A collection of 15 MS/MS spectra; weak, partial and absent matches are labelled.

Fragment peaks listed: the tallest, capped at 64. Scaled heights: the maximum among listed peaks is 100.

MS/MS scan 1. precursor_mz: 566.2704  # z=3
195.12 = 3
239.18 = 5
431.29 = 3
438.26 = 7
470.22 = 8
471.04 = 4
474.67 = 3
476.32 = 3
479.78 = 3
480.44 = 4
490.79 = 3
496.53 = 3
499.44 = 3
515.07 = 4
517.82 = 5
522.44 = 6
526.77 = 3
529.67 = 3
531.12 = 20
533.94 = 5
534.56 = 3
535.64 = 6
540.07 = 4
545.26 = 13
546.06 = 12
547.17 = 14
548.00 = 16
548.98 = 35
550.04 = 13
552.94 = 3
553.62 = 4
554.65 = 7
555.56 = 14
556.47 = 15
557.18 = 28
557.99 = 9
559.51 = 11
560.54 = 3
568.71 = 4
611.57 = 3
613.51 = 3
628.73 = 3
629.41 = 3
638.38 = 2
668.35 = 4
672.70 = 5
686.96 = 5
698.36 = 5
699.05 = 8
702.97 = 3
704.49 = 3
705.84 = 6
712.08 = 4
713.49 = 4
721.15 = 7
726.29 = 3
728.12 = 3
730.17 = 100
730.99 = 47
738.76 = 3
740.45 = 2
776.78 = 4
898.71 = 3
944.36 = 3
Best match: THPQDGPAAM(+15.99)AEEAKK
ID confidence: very weak, 35%
Ion assignments:
195.12 = 3 ?
239.18 = 5 b2
431.29 = 3 ?
438.26 = 7 ?
470.22 = 8 ?
471.04 = 4 ?
474.67 = 3 ?
476.32 = 3 ?
479.78 = 3 ?
480.44 = 4 ?
490.79 = 3 ?
496.53 = 3 ?
499.44 = 3 ?
515.07 = 4 ?
517.82 = 5 ?
522.44 = 6 ?
526.77 = 3 ?
529.67 = 3 ?
531.12 = 20 y10^2
533.94 = 5 ?
534.56 = 3 ?
535.64 = 6 ?
540.07 = 4 ?
545.26 = 13 ?
546.06 = 12 ?
547.17 = 14 b11^2
548.00 = 16 ?
548.98 = 35 ?
550.04 = 13 ?
552.94 = 3 ?
553.62 = 4 ?
554.65 = 7 ?
555.56 = 14 ?
556.47 = 15 ?
557.18 = 28 ?
557.99 = 9 ?
559.51 = 11 y11^2
560.54 = 3 ?
568.71 = 4 ?
611.57 = 3 ?
613.51 = 3 ?
628.73 = 3 ?
629.41 = 3 ?
638.38 = 2 ?
668.35 = 4 ?
672.70 = 5 ?
686.96 = 5 ?
698.36 = 5 ?
699.05 = 8 ?
702.97 = 3 ?
704.49 = 3 ?
705.84 = 6 ?
712.08 = 4 ?
713.49 = 4 ?
721.15 = 7 ?
726.29 = 3 ?
728.12 = 3 ?
730.17 = 100 y14^2
730.99 = 47 ?
738.76 = 3 ?
740.45 = 2 ?
776.78 = 4 ?
898.71 = 3 ?
944.36 = 3 ?

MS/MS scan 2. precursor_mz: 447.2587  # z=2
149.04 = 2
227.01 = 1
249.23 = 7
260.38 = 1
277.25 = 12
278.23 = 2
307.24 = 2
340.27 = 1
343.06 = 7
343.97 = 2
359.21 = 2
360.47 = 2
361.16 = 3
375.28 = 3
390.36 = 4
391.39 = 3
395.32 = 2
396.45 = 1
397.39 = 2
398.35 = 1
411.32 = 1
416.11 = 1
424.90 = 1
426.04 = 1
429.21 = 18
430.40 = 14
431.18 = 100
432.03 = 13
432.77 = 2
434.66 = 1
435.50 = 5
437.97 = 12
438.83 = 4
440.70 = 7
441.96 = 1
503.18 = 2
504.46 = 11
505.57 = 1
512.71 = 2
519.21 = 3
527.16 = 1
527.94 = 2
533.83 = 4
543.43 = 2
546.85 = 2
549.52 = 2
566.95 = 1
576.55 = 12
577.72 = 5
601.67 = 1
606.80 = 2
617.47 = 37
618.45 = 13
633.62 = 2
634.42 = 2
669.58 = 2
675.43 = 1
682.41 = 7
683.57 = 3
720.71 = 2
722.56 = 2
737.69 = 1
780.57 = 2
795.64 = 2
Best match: LYLESIR
ID confidence: moderate, 65%
Ion assignments:
149.04 = 2 ?
227.01 = 1 ?
249.23 = 7 a2
260.38 = 1 ?
277.25 = 12 b2
278.23 = 2 ?
307.24 = 2 ?
340.27 = 1 ?
343.06 = 7 ?
343.97 = 2 ?
359.21 = 2 ?
360.47 = 2 ?
361.16 = 3 ?
375.28 = 3 y3
390.36 = 4 b3
391.39 = 3 ?
395.32 = 2 ?
396.45 = 1 ?
397.39 = 2 ?
398.35 = 1 ?
411.32 = 1 ?
416.11 = 1 ?
424.90 = 1 ?
426.04 = 1 ?
429.21 = 18 ?
430.40 = 14 ?
431.18 = 100 ?
432.03 = 13 ?
432.77 = 2 ?
434.66 = 1 ?
435.50 = 5 ?
437.97 = 12 ?
438.83 = 4 ?
440.70 = 7 ?
441.96 = 1 ?
503.18 = 2 ?
504.46 = 11 y4
505.57 = 1 y4 13C
512.71 = 2 ?
519.21 = 3 ?
527.16 = 1 ?
527.94 = 2 ?
533.83 = 4 ?
543.43 = 2 ?
546.85 = 2 ?
549.52 = 2 ?
566.95 = 1 ?
576.55 = 12 ?
577.72 = 5 ?
601.67 = 1 ?
606.80 = 2 ?
617.47 = 37 y5
618.45 = 13 y5 13C
633.62 = 2 ?
634.42 = 2 ?
669.58 = 2 ?
675.43 = 1 ?
682.41 = 7 ?
683.57 = 3 ?
720.71 = 2 ?
722.56 = 2 ?
737.69 = 1 ?
780.57 = 2 y6
795.64 = 2 ?

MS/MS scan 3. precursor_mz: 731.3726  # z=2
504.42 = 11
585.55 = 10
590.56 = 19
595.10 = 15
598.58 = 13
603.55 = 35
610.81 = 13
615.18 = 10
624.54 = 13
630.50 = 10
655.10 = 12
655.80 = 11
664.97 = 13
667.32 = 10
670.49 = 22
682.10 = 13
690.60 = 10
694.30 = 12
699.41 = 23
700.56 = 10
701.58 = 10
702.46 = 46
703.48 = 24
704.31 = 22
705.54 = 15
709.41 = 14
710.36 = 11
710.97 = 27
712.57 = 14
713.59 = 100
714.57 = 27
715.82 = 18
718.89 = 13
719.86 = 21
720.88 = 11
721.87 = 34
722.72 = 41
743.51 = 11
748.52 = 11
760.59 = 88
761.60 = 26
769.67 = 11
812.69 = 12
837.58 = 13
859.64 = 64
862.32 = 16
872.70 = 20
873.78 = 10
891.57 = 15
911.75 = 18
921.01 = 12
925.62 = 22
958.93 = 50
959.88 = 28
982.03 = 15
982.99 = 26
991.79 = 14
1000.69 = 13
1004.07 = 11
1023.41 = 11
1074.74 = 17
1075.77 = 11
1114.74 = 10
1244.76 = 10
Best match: none found

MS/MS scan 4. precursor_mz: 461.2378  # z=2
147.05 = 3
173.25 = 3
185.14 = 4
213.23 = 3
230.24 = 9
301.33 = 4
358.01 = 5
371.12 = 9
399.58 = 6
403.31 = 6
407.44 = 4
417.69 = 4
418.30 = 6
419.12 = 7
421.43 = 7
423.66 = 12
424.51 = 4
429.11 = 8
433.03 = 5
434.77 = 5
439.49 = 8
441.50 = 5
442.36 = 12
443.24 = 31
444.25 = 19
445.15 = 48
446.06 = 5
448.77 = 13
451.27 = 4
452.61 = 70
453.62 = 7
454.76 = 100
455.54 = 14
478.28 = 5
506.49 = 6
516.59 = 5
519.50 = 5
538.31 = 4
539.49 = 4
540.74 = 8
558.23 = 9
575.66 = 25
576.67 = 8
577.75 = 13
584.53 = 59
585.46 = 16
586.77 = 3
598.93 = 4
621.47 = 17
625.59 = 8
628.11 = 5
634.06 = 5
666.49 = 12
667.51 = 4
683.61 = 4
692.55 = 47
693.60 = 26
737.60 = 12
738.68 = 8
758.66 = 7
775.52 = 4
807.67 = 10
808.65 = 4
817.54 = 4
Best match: NDADVFIK
ID confidence: moderate, 75%
Ion assignments:
147.05 = 3 ?
173.25 = 3 ?
185.14 = 4 ?
213.23 = 3 b2-NH3
230.24 = 9 b2
301.33 = 4 b3
358.01 = 5 ?
371.12 = 9 ?
399.58 = 6 ?
403.31 = 6 ?
407.44 = 4 y3
417.69 = 4 ?
418.30 = 6 ?
419.12 = 7 ?
421.43 = 7 ?
423.66 = 12 ?
424.51 = 4 ?
429.11 = 8 ?
433.03 = 5 ?
434.77 = 5 ?
439.49 = 8 ?
441.50 = 5 ?
442.36 = 12 ?
443.24 = 31 ?
444.25 = 19 ?
445.15 = 48 ?
446.06 = 5 ?
448.77 = 13 ?
451.27 = 4 ?
452.61 = 70 p-H2O^2
453.62 = 7 ?
454.76 = 100 ?
455.54 = 14 ?
478.28 = 5 ?
506.49 = 6 y4
516.59 = 5 ?
519.50 = 5 ?
538.31 = 4 ?
539.49 = 4 ?
540.74 = 8 ?
558.23 = 9 ?
575.66 = 25 ?
576.67 = 8 ?
577.75 = 13 ?
584.53 = 59 ?
585.46 = 16 ?
586.77 = 3 ?
598.93 = 4 ?
621.47 = 17 y5
625.59 = 8 ?
628.11 = 5 ?
634.06 = 5 ?
666.49 = 12 ?
667.51 = 4 ?
683.61 = 4 ?
692.55 = 47 y6
693.60 = 26 y6 13C
737.60 = 12 ?
738.68 = 8 ?
758.66 = 7 ?
775.52 = 4 b7
807.67 = 10 y7
808.65 = 4 y7 13C
817.54 = 4 ?

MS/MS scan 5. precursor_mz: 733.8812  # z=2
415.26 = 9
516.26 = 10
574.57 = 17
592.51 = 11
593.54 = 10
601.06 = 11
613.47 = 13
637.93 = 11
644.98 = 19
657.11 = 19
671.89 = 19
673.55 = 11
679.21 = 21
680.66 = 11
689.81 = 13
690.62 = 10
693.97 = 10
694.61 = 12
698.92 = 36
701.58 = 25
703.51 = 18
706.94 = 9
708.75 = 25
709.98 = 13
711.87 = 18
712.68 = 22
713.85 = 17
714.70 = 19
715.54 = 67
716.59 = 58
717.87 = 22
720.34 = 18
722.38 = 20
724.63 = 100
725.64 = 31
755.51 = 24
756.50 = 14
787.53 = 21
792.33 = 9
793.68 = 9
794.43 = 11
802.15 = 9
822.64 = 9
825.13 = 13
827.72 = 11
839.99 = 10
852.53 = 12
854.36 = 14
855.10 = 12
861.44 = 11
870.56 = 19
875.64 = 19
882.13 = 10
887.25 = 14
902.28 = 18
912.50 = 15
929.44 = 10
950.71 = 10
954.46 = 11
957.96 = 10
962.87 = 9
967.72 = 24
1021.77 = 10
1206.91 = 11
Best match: no confident match

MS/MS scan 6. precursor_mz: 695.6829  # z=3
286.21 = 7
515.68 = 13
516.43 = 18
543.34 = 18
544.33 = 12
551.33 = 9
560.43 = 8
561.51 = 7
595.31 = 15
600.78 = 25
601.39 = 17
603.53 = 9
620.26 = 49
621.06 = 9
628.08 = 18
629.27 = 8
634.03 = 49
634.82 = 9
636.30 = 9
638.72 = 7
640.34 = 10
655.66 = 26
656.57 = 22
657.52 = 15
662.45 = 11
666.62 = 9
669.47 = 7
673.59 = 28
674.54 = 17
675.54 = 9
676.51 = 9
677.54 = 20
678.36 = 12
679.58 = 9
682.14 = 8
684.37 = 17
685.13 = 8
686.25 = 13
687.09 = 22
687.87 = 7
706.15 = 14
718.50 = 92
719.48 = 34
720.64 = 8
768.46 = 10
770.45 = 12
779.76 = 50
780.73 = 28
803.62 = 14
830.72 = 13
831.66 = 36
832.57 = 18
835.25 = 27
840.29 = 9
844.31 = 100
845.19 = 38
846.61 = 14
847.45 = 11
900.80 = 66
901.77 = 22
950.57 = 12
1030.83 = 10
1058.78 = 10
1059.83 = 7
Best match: GEVIEM(+15.99)TAPVLVHPYEER
ID confidence: weak, 50%
Ion assignments:
286.21 = 7 ?
515.68 = 13 ?
516.43 = 18 ?
543.34 = 18 ?
544.33 = 12 ?
551.33 = 9 ?
560.43 = 8 ?
561.51 = 7 ?
595.31 = 15 ?
600.78 = 25 ?
601.39 = 17 ?
603.53 = 9 ?
620.26 = 49 y10^2
621.06 = 9 ?
628.08 = 18 ?
629.27 = 8 ?
634.03 = 49 y16^3
634.82 = 9 ?
636.30 = 9 ?
638.72 = 7 ?
640.34 = 10 ?
655.66 = 26 y11^2
656.57 = 22 ?
657.52 = 15 ?
662.45 = 11 ?
666.62 = 9 ?
669.47 = 7 ?
673.59 = 28 ?
674.54 = 17 ?
675.54 = 9 ?
676.51 = 9 ?
677.54 = 20 ?
678.36 = 12 ?
679.58 = 9 ?
682.14 = 8 ?
684.37 = 17 ?
685.13 = 8 ?
686.25 = 13 ?
687.09 = 22 ?
687.87 = 7 ?
706.15 = 14 y12^2
718.50 = 92 ?
719.48 = 34 ?
720.64 = 8 ?
768.46 = 10 ?
770.45 = 12 ?
779.76 = 50 y13^2
780.73 = 28 ?
803.62 = 14 ?
830.72 = 13 ?
831.66 = 36 ?
832.57 = 18 ?
835.25 = 27 ?
840.29 = 9 ?
844.31 = 100 y14^2
845.19 = 38 ?
846.61 = 14 ?
847.45 = 11 ?
900.80 = 66 y15^2
901.77 = 22 ?
950.57 = 12 ?
1030.83 = 10 ?
1058.78 = 10 ?
1059.83 = 7 ?

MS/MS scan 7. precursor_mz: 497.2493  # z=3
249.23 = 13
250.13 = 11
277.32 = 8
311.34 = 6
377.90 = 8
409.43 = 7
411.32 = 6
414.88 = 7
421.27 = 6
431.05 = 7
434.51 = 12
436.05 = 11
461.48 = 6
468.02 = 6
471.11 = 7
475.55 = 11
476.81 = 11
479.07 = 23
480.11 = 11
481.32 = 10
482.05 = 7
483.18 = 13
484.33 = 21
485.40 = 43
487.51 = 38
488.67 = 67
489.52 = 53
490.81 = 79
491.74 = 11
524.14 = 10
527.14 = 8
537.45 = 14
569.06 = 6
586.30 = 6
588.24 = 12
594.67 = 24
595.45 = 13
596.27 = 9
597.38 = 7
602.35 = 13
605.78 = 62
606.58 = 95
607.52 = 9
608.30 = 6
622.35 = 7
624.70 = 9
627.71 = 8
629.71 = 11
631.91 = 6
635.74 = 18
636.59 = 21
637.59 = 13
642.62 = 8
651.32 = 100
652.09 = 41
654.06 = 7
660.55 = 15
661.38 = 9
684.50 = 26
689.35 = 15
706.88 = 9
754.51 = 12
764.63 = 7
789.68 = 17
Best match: no confident match

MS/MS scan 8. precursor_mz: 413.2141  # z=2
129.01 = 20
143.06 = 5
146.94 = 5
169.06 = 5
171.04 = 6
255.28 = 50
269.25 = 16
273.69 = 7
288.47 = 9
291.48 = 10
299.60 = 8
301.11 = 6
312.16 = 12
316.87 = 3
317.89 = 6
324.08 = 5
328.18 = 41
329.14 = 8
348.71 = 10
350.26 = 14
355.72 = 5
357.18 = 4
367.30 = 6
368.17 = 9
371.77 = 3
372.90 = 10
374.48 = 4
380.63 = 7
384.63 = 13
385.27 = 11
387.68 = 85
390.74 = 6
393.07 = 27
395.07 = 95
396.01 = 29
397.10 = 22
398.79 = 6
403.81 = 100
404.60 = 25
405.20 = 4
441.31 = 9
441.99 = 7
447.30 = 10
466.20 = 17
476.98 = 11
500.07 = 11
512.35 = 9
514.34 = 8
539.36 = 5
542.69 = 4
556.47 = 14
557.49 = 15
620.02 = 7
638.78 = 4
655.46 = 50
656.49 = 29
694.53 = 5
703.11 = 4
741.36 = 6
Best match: AVVDEHR
ID confidence: weak, 60%
Ion assignments:
129.01 = 20 ?
143.06 = 5 a2
146.94 = 5 ?
169.06 = 5 ?
171.04 = 6 b2
255.28 = 50 ?
269.25 = 16 ?
273.69 = 7 ?
288.47 = 9 ?
291.48 = 10 ?
299.60 = 8 ?
301.11 = 6 ?
312.16 = 12 y2
316.87 = 3 ?
317.89 = 6 ?
324.08 = 5 ?
328.18 = 41 y5^2
329.14 = 8 ?
348.71 = 10 ?
350.26 = 14 ?
355.72 = 5 ?
357.18 = 4 ?
367.30 = 6 b4-H2O
368.17 = 9 ?
371.77 = 3 ?
372.90 = 10 ?
374.48 = 4 ?
380.63 = 7 ?
384.63 = 13 ?
385.27 = 11 b4
387.68 = 85 ?
390.74 = 6 ?
393.07 = 27 ?
395.07 = 95 ?
396.01 = 29 ?
397.10 = 22 ?
398.79 = 6 ?
403.81 = 100 p-H2O^2
404.60 = 25 ?
405.20 = 4 ?
441.31 = 9 y3
441.99 = 7 ?
447.30 = 10 ?
466.20 = 17 ?
476.98 = 11 ?
500.07 = 11 ?
512.35 = 9 ?
514.34 = 8 b5
539.36 = 5 y4-NH3
542.69 = 4 ?
556.47 = 14 y4
557.49 = 15 ?
620.02 = 7 ?
638.78 = 4 ?
655.46 = 50 y5
656.49 = 29 ?
694.53 = 5 ?
703.11 = 4 ?
741.36 = 6 ?

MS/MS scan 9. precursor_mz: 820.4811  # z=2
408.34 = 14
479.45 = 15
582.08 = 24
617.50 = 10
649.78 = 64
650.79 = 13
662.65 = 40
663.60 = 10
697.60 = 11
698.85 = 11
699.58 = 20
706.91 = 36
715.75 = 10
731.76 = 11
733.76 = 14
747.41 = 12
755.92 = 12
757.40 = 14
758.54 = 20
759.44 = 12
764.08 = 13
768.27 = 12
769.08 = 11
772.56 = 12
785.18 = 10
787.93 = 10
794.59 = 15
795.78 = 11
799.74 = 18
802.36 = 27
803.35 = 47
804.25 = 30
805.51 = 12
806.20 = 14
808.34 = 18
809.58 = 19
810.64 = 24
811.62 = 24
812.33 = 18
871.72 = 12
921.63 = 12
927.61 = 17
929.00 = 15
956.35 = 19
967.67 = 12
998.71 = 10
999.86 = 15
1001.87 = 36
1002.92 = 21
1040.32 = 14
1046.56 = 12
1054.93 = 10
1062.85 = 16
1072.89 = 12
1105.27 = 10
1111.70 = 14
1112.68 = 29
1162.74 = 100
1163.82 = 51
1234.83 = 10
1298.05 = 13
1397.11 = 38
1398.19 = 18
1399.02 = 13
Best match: DINPQAPVHVVLIPK
ID confidence: weak, 50%
Ion assignments:
408.34 = 14 ?
479.45 = 15 ?
582.08 = 24 ?
617.50 = 10 ?
649.78 = 64 y12^2
650.79 = 13 ?
662.65 = 40 ?
663.60 = 10 ?
697.60 = 11 ?
698.85 = 11 ?
699.58 = 20 ?
706.91 = 36 y13^2
715.75 = 10 ?
731.76 = 11 ?
733.76 = 14 ?
747.41 = 12 ?
755.92 = 12 ?
757.40 = 14 ?
758.54 = 20 ?
759.44 = 12 ?
764.08 = 13 ?
768.27 = 12 ?
769.08 = 11 ?
772.56 = 12 ?
785.18 = 10 ?
787.93 = 10 ?
794.59 = 15 ?
795.78 = 11 ?
799.74 = 18 ?
802.36 = 27 ?
803.35 = 47 ?
804.25 = 30 ?
805.51 = 12 y7
806.20 = 14 ?
808.34 = 18 ?
809.58 = 19 ?
810.64 = 24 ?
811.62 = 24 ?
812.33 = 18 ?
871.72 = 12 ?
921.63 = 12 ?
927.61 = 17 ?
929.00 = 15 ?
956.35 = 19 ?
967.67 = 12 ?
998.71 = 10 ?
999.86 = 15 ?
1001.87 = 36 y9
1002.92 = 21 y9 13C
1040.32 = 14 ?
1046.56 = 12 ?
1054.93 = 10 ?
1062.85 = 16 ?
1072.89 = 12 ?
1105.27 = 10 ?
1111.70 = 14 ?
1112.68 = 29 ?
1162.74 = 100 ?
1163.82 = 51 ?
1234.83 = 10 ?
1298.05 = 13 ?
1397.11 = 38 ?
1398.19 = 18 ?
1399.02 = 13 ?

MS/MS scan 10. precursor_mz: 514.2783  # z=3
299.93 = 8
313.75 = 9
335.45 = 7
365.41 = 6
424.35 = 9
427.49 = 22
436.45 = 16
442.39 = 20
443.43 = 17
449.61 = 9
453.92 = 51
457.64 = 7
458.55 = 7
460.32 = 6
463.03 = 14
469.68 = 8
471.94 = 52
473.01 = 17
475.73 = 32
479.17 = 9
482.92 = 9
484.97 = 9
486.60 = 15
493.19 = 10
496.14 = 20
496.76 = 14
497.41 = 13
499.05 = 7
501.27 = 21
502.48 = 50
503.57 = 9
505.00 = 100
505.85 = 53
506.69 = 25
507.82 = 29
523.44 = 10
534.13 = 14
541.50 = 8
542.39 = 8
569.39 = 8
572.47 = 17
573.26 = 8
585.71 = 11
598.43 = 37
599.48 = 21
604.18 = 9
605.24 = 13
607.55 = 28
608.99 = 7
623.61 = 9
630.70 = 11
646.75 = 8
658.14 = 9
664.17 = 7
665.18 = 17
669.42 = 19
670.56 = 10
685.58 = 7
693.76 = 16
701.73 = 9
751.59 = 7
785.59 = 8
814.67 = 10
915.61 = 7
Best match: TM(+15.99)PKRAPM(+15.99)RPPAR
ID confidence: weak, 40%
Ion assignments:
299.93 = 8 ?
313.75 = 9 ?
335.45 = 7 ?
365.41 = 6 ?
424.35 = 9 ?
427.49 = 22 ?
436.45 = 16 ?
442.39 = 20 ?
443.43 = 17 ?
449.61 = 9 ?
453.92 = 51 ?
457.64 = 7 ?
458.55 = 7 ?
460.32 = 6 ?
463.03 = 14 ?
469.68 = 8 ?
471.94 = 52 ?
473.01 = 17 ?
475.73 = 32 ?
479.17 = 9 ?
482.92 = 9 ?
484.97 = 9 ?
486.60 = 15 ?
493.19 = 10 ?
496.14 = 20 ?
496.76 = 14 ?
497.41 = 13 ?
499.05 = 7 ?
501.27 = 21 ?
502.48 = 50 ?
503.57 = 9 ?
505.00 = 100 ?
505.85 = 53 ?
506.69 = 25 ?
507.82 = 29 ?
523.44 = 10 ?
534.13 = 14 ?
541.50 = 8 ?
542.39 = 8 ?
569.39 = 8 ?
572.47 = 17 ?
573.26 = 8 ?
585.71 = 11 ?
598.43 = 37 y10^2
599.48 = 21 ?
604.18 = 9 ?
605.24 = 13 ?
607.55 = 28 ?
608.99 = 7 ?
623.61 = 9 ?
630.70 = 11 ?
646.75 = 8 y11^2
658.14 = 9 ?
664.17 = 7 ?
665.18 = 17 ?
669.42 = 19 ?
670.56 = 10 ?
685.58 = 7 ?
693.76 = 16 ?
701.73 = 9 ?
751.59 = 7 ?
785.59 = 8 ?
814.67 = 10 ?
915.61 = 7 ?

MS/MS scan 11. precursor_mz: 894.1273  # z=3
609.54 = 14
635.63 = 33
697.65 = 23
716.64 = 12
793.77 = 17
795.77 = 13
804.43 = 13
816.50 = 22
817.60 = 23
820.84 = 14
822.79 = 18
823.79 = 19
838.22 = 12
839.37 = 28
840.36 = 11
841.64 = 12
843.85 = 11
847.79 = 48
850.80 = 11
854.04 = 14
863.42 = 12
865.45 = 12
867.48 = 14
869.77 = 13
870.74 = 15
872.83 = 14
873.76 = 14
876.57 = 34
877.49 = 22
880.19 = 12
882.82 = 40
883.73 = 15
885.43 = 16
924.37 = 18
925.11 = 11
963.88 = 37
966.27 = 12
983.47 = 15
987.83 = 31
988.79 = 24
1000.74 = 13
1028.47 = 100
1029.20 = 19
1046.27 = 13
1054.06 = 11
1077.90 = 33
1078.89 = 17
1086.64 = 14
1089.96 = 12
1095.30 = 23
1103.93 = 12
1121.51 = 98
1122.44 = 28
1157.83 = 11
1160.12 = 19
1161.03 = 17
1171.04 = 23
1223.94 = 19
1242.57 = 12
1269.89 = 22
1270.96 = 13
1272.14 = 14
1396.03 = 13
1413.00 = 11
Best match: QAYAGKTVSEGGFDPNAVATAAVLQSK
ID confidence: weak, 55%
Ion assignments:
609.54 = 14 ?
635.63 = 33 y13^2
697.65 = 23 ?
716.64 = 12 y7
793.77 = 17 ?
795.77 = 13 ?
804.43 = 13 ?
816.50 = 22 ?
817.60 = 23 y8
820.84 = 14 ?
822.79 = 18 ?
823.79 = 19 y17^2
838.22 = 12 ?
839.37 = 28 ?
840.36 = 11 ?
841.64 = 12 ?
843.85 = 11 ?
847.79 = 48 b17^2
850.80 = 11 ?
854.04 = 14 ?
863.42 = 12 ?
865.45 = 12 ?
867.48 = 14 ?
869.77 = 13 ?
870.74 = 15 ?
872.83 = 14 ?
873.76 = 14 ?
876.57 = 34 ?
877.49 = 22 ?
880.19 = 12 ?
882.82 = 40 ?
883.73 = 15 ?
885.43 = 16 ?
924.37 = 18 ?
925.11 = 11 ?
963.88 = 37 ?
966.27 = 12 ?
983.47 = 15 ?
987.83 = 31 y10
988.79 = 24 y10 13C
1000.74 = 13 ?
1028.47 = 100 ?
1029.20 = 19 ?
1046.27 = 13 ?
1054.06 = 11 b22^2
1077.90 = 33 ?
1078.89 = 17 ?
1086.64 = 14 ?
1089.96 = 12 ?
1095.30 = 23 ?
1103.93 = 12 b23^2
1121.51 = 98 ?
1122.44 = 28 ?
1157.83 = 11 ?
1160.12 = 19 ?
1161.03 = 17 ?
1171.04 = 23 ?
1223.94 = 19 ?
1242.57 = 12 ?
1269.89 = 22 y13
1270.96 = 13 y13 13C
1272.14 = 14 ?
1396.03 = 13 ?
1413.00 = 11 ?

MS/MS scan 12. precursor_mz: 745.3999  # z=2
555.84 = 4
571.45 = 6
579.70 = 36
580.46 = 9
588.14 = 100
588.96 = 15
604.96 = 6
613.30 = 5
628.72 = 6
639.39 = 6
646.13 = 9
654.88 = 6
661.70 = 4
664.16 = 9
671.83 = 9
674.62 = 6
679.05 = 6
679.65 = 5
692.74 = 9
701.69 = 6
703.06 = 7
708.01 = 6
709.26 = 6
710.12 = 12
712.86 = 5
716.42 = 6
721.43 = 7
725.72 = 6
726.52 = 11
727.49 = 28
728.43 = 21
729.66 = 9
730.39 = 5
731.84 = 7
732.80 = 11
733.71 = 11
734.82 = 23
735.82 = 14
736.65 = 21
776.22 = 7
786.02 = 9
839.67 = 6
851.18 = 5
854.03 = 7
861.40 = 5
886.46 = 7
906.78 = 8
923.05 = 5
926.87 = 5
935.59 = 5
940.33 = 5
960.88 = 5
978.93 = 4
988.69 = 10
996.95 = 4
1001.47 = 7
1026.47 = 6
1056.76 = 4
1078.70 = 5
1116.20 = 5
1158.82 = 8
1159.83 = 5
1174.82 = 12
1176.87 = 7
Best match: no reliable match

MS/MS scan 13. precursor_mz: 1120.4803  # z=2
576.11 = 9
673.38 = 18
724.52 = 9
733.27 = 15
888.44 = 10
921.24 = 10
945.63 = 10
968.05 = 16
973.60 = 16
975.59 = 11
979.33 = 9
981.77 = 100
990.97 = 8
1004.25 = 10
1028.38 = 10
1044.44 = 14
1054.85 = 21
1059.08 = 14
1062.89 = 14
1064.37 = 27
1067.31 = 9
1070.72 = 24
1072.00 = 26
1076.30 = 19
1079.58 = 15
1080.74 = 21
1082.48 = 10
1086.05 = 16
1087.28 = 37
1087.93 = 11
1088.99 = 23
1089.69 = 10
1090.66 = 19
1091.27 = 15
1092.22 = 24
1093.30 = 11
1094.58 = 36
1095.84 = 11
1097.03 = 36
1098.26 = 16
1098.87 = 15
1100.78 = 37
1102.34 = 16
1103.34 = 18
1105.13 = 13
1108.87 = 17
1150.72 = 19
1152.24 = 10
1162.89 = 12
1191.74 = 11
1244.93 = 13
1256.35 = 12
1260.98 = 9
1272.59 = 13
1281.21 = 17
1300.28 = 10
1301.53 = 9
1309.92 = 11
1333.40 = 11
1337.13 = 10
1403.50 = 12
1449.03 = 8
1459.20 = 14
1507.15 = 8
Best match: unknown

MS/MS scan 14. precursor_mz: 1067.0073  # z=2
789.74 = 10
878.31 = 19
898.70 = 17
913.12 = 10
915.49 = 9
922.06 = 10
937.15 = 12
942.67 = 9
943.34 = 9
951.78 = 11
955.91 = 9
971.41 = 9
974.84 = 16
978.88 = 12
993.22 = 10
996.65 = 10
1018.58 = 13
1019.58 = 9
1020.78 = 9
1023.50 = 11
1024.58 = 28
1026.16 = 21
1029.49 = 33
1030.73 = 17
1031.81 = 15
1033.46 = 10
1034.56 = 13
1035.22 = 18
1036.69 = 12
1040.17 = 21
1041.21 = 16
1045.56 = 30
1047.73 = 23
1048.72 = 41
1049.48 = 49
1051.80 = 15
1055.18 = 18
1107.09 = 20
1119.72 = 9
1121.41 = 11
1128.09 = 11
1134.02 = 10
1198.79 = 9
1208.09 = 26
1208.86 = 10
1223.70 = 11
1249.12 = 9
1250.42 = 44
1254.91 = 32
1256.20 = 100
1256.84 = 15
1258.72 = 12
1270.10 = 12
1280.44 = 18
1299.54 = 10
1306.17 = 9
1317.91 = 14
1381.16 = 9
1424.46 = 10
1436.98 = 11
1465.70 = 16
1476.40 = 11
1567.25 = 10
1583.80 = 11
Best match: not identified

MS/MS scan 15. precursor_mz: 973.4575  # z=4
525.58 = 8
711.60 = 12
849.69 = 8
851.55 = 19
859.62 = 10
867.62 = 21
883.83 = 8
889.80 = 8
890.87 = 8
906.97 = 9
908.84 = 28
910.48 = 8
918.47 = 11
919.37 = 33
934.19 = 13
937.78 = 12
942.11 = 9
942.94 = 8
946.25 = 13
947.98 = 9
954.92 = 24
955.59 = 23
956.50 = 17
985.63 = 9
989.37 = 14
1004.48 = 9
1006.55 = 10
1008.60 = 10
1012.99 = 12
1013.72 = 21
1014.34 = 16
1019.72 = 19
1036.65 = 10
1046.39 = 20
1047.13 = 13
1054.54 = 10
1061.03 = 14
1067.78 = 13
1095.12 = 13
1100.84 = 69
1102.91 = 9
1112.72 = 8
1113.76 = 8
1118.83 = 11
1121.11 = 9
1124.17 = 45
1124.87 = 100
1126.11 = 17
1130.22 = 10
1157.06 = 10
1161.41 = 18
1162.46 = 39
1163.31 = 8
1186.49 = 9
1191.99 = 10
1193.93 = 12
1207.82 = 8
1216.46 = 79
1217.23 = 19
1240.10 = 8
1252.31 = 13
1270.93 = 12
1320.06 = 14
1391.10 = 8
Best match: no reliable match

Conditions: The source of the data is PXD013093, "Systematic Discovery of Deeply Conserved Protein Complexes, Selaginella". Organism: Selaginella moellendorffii. Peptides were produced with trypsin as the protease. Measurements were performed with Orbitrap Fusion Lumos as the instrument. Low-resolution MS/MS; allow 0.5 m/z on fragment masses.